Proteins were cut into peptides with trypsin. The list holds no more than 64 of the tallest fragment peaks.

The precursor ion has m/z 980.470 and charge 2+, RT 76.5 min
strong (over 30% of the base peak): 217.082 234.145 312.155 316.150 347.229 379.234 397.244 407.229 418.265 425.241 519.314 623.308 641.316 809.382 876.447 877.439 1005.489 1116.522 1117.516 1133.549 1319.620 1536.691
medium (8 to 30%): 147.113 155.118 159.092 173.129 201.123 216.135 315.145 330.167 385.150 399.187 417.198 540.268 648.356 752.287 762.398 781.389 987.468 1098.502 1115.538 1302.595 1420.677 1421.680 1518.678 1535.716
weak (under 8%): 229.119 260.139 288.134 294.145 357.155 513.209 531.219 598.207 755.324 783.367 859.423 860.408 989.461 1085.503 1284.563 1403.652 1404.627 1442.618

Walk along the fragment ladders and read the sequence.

Since the precursor at m/z 980.470 has charge 2+, its neutral mass is 1958.925 Da.

Stepping through the y ions from the C-terminus, beginning from water plus a proton (19.018):
y1 147.113: +128.095 = K
y2 234.145: +87.032 = S
y3 347.229: +113.084 = L/I
y4 418.265: +71.036 = A
y5 519.314: +101.049 = T
y6 648.356: +129.042 = E
y7 762.398: +114.042 = N
y8 876.447: +114.049 = N
y9 1005.489: +129.042 = E
y10 1133.549: +128.060 = Q
y11 1319.620: +186.071 = W
y12 1420.677: +101.057 = T
y13 1535.716: +115.039 = D
From the last y ion to the whole peptide (MH+): 424.22 = a gap, left open

b ladder, starting at 1.007 for a proton, read from the N-terminus:
b(n) 312.155: +311.148 = a gap, left open
b(n) 425.241: +113.086 = L/I
b(n) 540.268: +115.027 = D
b(n) 641.316: +101.048 = T

Combined: {311.148}LDTWQENNETALSK. These steps give only the mass of each gap. L stands for leucine or isoleucine, which have the same mass.

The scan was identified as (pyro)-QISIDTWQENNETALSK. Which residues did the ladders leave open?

(pyro)-QIS weighs 311.148, for the gap of 311.148.
Whole peptide: calculated 1958.922 Da, measured 1958.925.

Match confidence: 99%
Assigned peaks:
ion	m/z
y1	147.113
W immonium	159.092
internal-IS-28	173.129
internal-IS	201.123
y2-18	216.135
internal-DT	217.082
internal-ID	229.119
y2	234.145
internal-TW-28	260.139
internal-TW	288.134
b3-18	294.145
b3	312.155
internal-WQ	315.145
internal-SID	316.150
internal-IDT	330.167
y3	347.229
a4	397.244
b4-18	407.229
internal-SIDT	417.198
y4	418.265
b4	425.241
y5	519.314
internal-DTWQ	531.219
b5	540.268
b6-18	623.308
b6	641.316
y6	648.356
y7	762.398
b7-18	809.382
y8-17	859.423
y8	876.447
y9-18	987.468
y9	1005.489
y10-18	1115.538
y10-17	1116.522
y10	1133.549
y11-17	1302.595
y11	1319.620
y12-17	1403.652
y12	1420.677
y12 13C	1421.680
y13-17	1518.678
y13	1535.716